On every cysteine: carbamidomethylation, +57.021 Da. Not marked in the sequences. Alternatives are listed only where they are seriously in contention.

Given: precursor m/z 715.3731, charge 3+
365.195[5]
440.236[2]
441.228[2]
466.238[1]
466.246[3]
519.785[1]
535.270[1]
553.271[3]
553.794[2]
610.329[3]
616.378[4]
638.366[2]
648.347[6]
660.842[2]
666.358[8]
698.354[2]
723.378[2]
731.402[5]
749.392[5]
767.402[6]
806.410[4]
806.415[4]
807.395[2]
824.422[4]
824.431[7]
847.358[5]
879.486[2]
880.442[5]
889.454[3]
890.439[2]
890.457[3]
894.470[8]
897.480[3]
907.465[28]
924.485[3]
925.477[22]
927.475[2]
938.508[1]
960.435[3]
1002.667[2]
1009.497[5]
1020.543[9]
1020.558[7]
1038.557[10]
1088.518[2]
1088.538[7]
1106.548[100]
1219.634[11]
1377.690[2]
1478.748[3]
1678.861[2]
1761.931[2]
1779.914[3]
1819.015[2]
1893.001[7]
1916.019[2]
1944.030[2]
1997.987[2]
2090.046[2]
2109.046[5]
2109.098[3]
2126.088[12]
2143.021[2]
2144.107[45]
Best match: NHLTSLTGTLPN[+0.9840]YDNNKLK [secure, 98%]
PTMs: deamidation on N12
Formula: C93H150N26O32
Calculated monoisotopic mass: 2143.0909 Da
Error: +3.0 ppm
Explained intensity: 79%
Bond coverage: 14 of 18
Stretches of unproven order: N1-H2, N15-L18
Assigned peaks: b3 at 365.195, b4 at 466.238, b10++ at 519.785, b5-H2O at 535.270, b5 at 553.271, y10++ at 610.329, y5 at 616.378, a6 at 638.366, b6-H2O at 648.347, y11++ at 660.842, b6 at 666.358, b13-H2O++ at 698.354, y6 at 731.402, b7-H2O at 749.392, b7 at 767.402, b8-H2O at 806.415, b8-NH3 at 807.395, b8 at 824.422, y16++ at 890.457, y7 at 894.470, a9 at 897.480, b9-H2O at 907.465, b9 at 925.477, y8 at 1009.497, b10-H2O at 1020.543, b10 at 1038.557, y9-H2O at 1088.538, y9 at 1106.548, y10 at 1219.634, y12 at 1377.690, y13 at 1478.748, y15 at 1678.861, y16-H2O at 1761.931, y16 at 1779.914, y17 at 1893.001, b18 at 1997.987, precursor at 2144.107

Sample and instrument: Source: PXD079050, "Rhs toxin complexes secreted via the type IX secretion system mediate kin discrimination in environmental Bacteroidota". The sample derives from Chryseobacterium nematophagum. Experimental condition: material: culture supernatant (secreted proteins); genotype: wild type; time: overnight culture; extract: TCA precipitation. Peptides were generated by digestion with trypsin. The measurements were made on timsTOF HT.